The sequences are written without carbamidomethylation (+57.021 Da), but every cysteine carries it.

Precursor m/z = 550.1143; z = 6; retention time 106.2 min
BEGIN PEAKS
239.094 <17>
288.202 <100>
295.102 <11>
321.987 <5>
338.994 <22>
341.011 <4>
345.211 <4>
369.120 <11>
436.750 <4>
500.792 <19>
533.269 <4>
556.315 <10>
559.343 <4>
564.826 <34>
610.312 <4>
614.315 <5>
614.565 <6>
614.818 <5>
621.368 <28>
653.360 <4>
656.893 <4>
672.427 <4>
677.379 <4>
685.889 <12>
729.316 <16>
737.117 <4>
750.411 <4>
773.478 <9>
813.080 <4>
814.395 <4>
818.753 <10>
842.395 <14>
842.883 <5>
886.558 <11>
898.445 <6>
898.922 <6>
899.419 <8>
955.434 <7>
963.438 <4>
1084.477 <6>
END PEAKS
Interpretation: LGYEEHIPGQTRDWNEELQTTRELPRK (confidence 0.90)
Elemental formula: C143H223N43O47 | Mass error: +1.2 ppm | Bonds covered: 7 of 26 | Observed mass: 3294.642 Da
What each peak is:
| m/z | ion |
|---|---|
| 500.792 | y8²⁺ |
| 556.315 | y9-NH3²⁺ |
| 564.826 | y9²⁺ |
| 621.368 | y10²⁺ |
| 677.379 | y11-NH3²⁺ |
| 685.889 | y11²⁺ |
| 729.316 | b6 |
| 750.411 | y12²⁺ |
| 818.753 | y20³⁺ |
| 842.395 | b7 |
| 898.922 | b15²⁺ |
| 899.419 | b15²⁺+i |
| 963.438 | b16²⁺ |

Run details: Species listed for the study: Homo sapiens and Mus musculus. Proteins were digested with trypsin. Instrument = Q Exactive.